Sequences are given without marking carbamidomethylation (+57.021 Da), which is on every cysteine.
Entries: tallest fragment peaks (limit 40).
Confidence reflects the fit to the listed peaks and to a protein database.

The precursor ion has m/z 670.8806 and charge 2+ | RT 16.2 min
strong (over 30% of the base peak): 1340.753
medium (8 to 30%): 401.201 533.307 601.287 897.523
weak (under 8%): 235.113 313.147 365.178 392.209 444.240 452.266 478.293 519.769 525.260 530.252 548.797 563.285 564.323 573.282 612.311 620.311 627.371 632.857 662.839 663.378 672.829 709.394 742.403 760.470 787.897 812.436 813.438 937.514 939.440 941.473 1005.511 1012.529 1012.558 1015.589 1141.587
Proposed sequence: SKLDHKLDGTVK
Assignment confidence: 90%
PTMs: none | Calculated mass: 1339.7460 Da | Error: +0.5 ppm | Cleavages seen: 6 of 11 | Source protein: Long-chain fatty acid transport protein (CCNA_02179, A0A0H3CA13) | Residues: 240-251 | Precursor neutral mass: 1339.747 Da | Order not fixed by the main ion series: K2-L3, L7-D8, G9-K12
Identified fragments: y7 (760.470) | y8 (897.523) | y9 (1012.529) | y11++ (627.371) | b4 (444.240) | b6 (709.394) | b8 (937.514) | b5-H2O (563.285) | p (1340.753)

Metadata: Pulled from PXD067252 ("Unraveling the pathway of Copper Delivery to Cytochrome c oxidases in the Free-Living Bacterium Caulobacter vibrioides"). Origin (species): Caulobacter vibrioides NA1000. Sample conditions: strain: NA1000; material: whole cells. Enzyme: trypsin. Data were collected on timsTOF Pro.